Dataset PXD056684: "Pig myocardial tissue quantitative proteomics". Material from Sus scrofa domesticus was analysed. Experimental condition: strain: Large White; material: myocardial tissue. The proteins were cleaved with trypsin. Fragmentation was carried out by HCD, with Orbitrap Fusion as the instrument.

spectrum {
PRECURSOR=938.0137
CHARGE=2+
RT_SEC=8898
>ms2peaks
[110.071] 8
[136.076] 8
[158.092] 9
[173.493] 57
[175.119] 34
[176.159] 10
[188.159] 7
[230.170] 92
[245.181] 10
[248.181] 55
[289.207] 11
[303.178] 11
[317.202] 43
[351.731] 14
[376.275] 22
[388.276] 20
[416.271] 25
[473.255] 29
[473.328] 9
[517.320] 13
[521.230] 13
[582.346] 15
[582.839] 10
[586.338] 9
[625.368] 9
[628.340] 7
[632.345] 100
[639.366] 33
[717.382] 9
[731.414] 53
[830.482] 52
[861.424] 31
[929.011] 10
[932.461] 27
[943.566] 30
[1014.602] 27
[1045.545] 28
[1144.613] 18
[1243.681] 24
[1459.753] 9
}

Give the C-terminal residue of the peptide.
R (arginine).

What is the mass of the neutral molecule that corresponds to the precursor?
It comes to 1874.013 Da, via (m/z − 1.00728) × 2.

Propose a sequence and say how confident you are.
(+229.16)-SVTDVVIAPLC(+57.02)TSAGR
Estimated confidence: 99%

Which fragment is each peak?
mz,ion
175.12,y1
303.18,y3
861.42,y8
932.46,y9
1045.55,y10
1144.61,y11
1243.68,y12
1459.75,y14
317.20,b1
416.27,b2
517.32,b3
632.35,b4
731.41,b5
830.48,b6
943.57,b7
1014.60,b8
158.09,y1-NH3
289.21,a1
388.28,a2
929.01,precursor-H2O++
230.17,intact tag

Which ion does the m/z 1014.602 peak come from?
m/z 1014.602 is due to b8, that is, the first 8 residues (SVTDVVIA), charge 1+.

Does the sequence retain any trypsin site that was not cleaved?
No, none.

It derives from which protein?
Caveolin-2 (CAV2, Q2QLE2), residues 135 to 150.

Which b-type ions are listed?
b1, b2, b3, b4, b5, b6, b7 and b8.